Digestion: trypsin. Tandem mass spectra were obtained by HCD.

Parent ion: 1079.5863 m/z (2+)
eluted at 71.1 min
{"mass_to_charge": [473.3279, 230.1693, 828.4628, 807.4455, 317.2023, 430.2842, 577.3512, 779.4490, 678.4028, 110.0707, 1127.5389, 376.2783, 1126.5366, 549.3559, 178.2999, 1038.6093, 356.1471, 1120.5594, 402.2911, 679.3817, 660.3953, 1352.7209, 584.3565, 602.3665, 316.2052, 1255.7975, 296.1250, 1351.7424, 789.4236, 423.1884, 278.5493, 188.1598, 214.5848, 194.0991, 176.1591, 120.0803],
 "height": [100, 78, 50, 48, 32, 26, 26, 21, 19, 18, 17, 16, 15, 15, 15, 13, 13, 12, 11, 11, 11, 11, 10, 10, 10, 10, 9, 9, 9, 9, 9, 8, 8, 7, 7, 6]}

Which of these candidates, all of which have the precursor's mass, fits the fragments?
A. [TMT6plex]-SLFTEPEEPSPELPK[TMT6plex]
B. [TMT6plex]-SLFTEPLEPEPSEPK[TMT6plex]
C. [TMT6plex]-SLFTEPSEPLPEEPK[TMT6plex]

Option C.

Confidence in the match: near certain, 99%
Marked peaks: 376.2783 y(1) | 473.3279 y(2) | 602.3665 y(3) | 828.4628 y(5) | 1038.6093 y(7) | 1351.7424 y(10) | 317.2023 b(1) | 430.2842 b(2) | 577.3512 b(3) | 678.4028 b(4) | 807.4455 b(5) | 1120.5594 b(8) | 584.3565 y(3)-H2O | 660.3953 b(4)-H2O | 789.4236 b(5)-H2O | 402.2911 a(2) | 549.3559 a(3) | 779.4490 a(5) | 356.1471 internal PEE | 120.0803 imm. F | 230.1693 tag ion